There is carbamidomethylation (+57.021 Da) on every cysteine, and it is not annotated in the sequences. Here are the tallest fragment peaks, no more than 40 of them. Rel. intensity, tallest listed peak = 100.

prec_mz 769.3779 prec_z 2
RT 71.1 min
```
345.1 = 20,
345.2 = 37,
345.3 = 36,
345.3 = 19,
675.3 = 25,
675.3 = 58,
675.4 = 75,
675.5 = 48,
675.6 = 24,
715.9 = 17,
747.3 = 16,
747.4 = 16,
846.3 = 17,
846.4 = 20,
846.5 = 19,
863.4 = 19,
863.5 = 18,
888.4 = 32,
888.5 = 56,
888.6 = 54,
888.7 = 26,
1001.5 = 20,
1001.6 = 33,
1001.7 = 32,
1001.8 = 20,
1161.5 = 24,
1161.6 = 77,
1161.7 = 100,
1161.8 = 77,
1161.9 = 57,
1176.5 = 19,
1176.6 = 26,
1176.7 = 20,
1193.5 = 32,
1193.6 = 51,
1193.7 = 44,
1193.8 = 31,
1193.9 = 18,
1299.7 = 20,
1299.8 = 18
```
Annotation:
- y3 +PTK, 345.2
- y6 +GCI, 675.4
- y8 +NV, 888.5
- y9 +L, 1001.6
- y10 +C, 1161.7
- b8, 863.4
- b11 +GCI, 1193.6
- y12-H2O, 1299.7
- b7-NH3, 747.3
- b8-NH3, 846.4
- b11-NH3, 1176.6
Proposed sequence: YGGVCLNVGCIPTK
Confidence: strong
Other candidates: n/a
Modified residues: only the fixed ones | Chemical formula: C66H108N18O20S2 | Theoretical neutral mass: 1536.7429 Da | Bonds covered: 5 of 13 | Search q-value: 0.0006 | Observed mass: 1536.741 Da | Termini: one end was not made by the enzyme

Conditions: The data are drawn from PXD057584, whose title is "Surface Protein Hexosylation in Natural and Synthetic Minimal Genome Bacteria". Species in the dataset: Mycoplasmoides genitalium G37 and Mycoplasma mycoides subsp. capri str. GM12. Conditions of this sample: strain: JCVI-Syn3A; material: membrane-enriched cell fraction; genotype: synthetic minimal genome; medium: SP4 medium with 3 mg/mL maltose; time: stationary phase; extract: trypsin/Lys-C digest, C18 cleanup. Proteins were subjected to digestion with trypsin. The mass spectrometer was LTQ Orbitrap Velos Pro. Fragment tolerance: 0.5 m/z.